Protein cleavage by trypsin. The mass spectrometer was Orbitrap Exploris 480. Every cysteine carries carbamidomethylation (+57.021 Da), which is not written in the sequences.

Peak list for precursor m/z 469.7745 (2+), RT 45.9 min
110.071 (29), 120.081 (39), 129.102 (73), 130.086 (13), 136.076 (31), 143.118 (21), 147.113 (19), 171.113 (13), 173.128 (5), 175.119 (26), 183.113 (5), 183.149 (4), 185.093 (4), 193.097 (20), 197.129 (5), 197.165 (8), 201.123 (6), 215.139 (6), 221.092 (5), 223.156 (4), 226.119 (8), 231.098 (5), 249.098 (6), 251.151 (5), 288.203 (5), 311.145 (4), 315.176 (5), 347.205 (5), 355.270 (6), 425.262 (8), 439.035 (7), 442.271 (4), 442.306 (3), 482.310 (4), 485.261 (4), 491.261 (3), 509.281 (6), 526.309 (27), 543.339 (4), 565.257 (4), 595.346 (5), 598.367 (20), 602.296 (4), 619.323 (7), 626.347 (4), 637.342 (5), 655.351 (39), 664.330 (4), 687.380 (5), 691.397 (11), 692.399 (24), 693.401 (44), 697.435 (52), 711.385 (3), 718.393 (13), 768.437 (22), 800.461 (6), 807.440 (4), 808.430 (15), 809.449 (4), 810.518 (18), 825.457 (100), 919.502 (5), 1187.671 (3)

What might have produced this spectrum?
IGLETHIR
Match confidence: 0.99

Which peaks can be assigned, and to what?
imm H 110.071, a(2) 143.118, b(2) 171.113, y(1) 175.119, y(2) 288.203, y(3) 425.262, y(4)-NH3 509.281, y(4) 526.309, y(5)-H2O 637.342, y(5) 655.351, y(6) 768.437, y(7)-H2O 807.440, y(7)-NH3 808.430, y(7) 825.457

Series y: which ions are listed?
y1, y2, y3, y4, y5, y6 and y7.

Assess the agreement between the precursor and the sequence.
Expected m/z 469.7745; deviation -0.1 ppm.

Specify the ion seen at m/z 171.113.
The peak at m/z 171.113 comes from b(2), that is, the first 2 residues (IG), charge 1+.